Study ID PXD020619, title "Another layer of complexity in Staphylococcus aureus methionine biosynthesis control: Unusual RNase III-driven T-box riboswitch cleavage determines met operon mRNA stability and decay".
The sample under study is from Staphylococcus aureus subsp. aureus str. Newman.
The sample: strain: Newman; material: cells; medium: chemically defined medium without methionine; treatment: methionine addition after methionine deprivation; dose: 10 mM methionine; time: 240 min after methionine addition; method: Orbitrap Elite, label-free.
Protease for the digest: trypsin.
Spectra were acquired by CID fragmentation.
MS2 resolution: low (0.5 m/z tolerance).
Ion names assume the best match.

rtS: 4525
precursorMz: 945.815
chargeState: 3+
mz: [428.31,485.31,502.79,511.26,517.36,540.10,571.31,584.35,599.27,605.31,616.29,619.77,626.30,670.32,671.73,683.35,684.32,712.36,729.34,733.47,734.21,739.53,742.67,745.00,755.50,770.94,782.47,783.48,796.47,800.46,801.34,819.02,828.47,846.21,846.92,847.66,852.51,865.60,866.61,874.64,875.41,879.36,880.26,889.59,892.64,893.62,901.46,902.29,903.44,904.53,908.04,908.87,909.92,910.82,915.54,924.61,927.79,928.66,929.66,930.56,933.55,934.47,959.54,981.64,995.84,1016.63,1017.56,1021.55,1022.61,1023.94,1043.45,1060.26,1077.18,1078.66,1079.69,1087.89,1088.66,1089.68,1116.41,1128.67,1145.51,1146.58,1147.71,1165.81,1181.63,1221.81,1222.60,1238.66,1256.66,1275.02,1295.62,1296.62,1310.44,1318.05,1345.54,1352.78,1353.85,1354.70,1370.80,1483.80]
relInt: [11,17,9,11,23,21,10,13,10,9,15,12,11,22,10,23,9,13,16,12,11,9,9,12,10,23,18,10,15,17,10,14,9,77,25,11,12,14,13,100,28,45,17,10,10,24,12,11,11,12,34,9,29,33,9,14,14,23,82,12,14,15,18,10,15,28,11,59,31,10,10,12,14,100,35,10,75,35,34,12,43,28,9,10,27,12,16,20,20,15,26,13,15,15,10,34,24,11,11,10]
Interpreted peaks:
y4: 485.31
y5: 584.35
y6: 683.35
y7: 796.47
y8: 924.61
y9: 981.64
y10: 1078.66
y11: 1238.66
y12: 1352.78
y16(2+): 874.64
y18(2+): 995.84
y20(2+): 1116.41
y23(2+): 1275.02
b6: 605.31
b9: 959.54
b10: 1088.66
b12: 1256.66
b13: 1370.80
b14: 1483.80
b14(2+): 742.67
b20(2+): 1077.18
b25(2+): 1345.54
b8-H2O: 828.47
b7 or y13(2+): 733.47
b16(2+) or y24(3+): 879.36
y6 13C: 684.32
y10 13C: 1079.69
b10 13C: 1089.68
y12 13C: 1353.85
Candidate: SLSSDDKIIEPANINC[Carbamidomethyl]PGQIVVSGH[Carbamidomethyl]K, probability 65%
Measured neutral mass: 2834.423 Da